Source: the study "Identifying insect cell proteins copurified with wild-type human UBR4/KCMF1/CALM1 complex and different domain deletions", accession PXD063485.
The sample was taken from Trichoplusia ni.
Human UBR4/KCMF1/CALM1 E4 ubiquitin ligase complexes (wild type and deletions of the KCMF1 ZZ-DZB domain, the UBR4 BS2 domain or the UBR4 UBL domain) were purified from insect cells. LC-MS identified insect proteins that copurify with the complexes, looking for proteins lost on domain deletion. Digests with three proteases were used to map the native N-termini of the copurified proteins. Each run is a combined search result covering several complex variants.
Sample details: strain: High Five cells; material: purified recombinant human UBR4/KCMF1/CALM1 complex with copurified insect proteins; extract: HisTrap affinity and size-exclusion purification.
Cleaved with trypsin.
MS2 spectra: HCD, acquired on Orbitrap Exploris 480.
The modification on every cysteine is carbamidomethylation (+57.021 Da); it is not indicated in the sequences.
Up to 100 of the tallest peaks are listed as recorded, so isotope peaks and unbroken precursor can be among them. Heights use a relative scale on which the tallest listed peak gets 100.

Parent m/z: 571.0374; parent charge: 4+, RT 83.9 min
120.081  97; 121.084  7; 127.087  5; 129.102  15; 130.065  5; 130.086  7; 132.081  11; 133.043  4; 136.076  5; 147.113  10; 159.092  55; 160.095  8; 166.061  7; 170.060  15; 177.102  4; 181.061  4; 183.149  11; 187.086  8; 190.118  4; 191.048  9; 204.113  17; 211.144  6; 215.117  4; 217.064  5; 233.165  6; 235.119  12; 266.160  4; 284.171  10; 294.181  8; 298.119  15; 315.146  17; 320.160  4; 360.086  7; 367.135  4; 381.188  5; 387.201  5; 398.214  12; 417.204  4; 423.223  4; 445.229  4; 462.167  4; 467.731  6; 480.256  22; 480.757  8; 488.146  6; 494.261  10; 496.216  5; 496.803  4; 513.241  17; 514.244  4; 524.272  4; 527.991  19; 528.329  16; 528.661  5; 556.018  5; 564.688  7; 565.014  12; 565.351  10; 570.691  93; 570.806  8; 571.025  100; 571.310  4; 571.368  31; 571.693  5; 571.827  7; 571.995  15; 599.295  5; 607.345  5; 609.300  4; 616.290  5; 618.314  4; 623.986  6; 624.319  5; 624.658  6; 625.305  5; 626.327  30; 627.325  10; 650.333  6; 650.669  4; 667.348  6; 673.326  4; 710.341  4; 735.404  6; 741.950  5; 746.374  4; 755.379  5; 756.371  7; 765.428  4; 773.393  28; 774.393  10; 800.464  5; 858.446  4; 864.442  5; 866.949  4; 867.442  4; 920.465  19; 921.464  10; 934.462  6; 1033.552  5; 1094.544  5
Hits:
* WQPHGGKPLSCLFFLDNHK 99%
Modifications: only the fixed ones | Elemental formula: C106H153N29O26S | Monoisotopic mass: 2280.1262 Da | Mass error: -2.5 ppm | Explained intensity: 44% | Cleavages seen: 11 of 18 | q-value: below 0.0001 | Organism: Trichoplusia ni | Residues whose order the peaks leave open: W1-Q2, G5-C11
Fragment matches:
mz,ion
120.081,immonium F
159.092,immonium W
626.327,y(5)
773.393,y(6)
920.465,y(7)
315.146,b(2)
513.241,y(4)
298.119,b(2)-NH3
129.102,y(1)-H2O
235.119,int(PH)
398.214,y(3)
183.149,int(PL-CO)
774.393,y(6) iso1
284.171,y(2)
921.464,y(7) iso1
627.325,y(5) iso1
147.113,y(1)
160.095,immonium W iso1
121.084,immonium F iso1
130.086,y(1)-NH3
756.371,y(6)-NH3
623.986,y(16)+++
624.658,y(16)+++ iso2
211.144,int(PL)
496.216,y(4)-NH3
381.188,y(3)-NH3
387.201,y(6)++
616.290,b(11)-NH3++
1033.552,y(8)
624.319,y(16)+++ iso1
755.379,y(6)-H2O
367.135,int(DNH)
866.949,y(15)++
266.160,y(2)-H2O
514.244,y(4) iso1
609.300,y(5)-NH3
133.043,immonium C(cam)